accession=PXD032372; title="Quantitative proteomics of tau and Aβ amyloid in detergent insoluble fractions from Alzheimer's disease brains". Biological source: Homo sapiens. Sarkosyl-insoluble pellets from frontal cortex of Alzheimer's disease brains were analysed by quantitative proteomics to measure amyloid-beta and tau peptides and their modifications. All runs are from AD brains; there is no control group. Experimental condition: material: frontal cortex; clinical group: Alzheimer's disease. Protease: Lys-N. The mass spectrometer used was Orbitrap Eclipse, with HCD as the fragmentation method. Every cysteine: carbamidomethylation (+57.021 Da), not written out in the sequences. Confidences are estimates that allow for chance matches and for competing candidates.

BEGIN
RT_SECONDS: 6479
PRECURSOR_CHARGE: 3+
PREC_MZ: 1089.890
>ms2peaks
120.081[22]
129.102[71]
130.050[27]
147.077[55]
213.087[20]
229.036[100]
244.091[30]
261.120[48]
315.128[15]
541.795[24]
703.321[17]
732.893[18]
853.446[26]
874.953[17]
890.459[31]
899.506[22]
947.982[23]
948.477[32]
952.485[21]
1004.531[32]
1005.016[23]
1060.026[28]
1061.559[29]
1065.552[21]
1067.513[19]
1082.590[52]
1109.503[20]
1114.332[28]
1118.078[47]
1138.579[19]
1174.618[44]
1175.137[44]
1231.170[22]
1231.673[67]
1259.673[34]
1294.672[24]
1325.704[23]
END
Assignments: y(1) +Q (147.077), y(2) +N (261.120), b(11) (1082.590), b(11) 2+ (541.795), b(13) +PD (1294.672), b(15) 2+ +GL (732.893), b(18) 2+ +SVE (890.459), b(19) 2+ +D (947.982), b(20) 2+ +I (1004.531), b(22) 2+ +LN (1118.078), b(23) 2+ +L (1174.618), b(24) 2+ +L (1231.170), b(25) 2+ +G (1259.673), y(1)-NH3 (130.050), y(2)-NH3 (244.091), y(3)-NH3 (315.128), b(10)-NH3 (952.485), b(11)-NH3 (1065.552), internal PD (213.087), b(19) 2+ isotope (948.477)
Best hit: KTPGRAGTEALPDGLSVEDILNLLGMESAANQ, probability 90%
Calculated mass: 3266.6453 Da; Matched intensity: 52%; Bonds covered: 12 of 31; Protein match: Secretogranin-2 (SCG2, P13521); Location: 417-448; Protein's organism: Homo sapiens; Residues the ladder does not order: K1-L11, P12-D13, G14-L15, S16-E18, L21-N22, M26-A30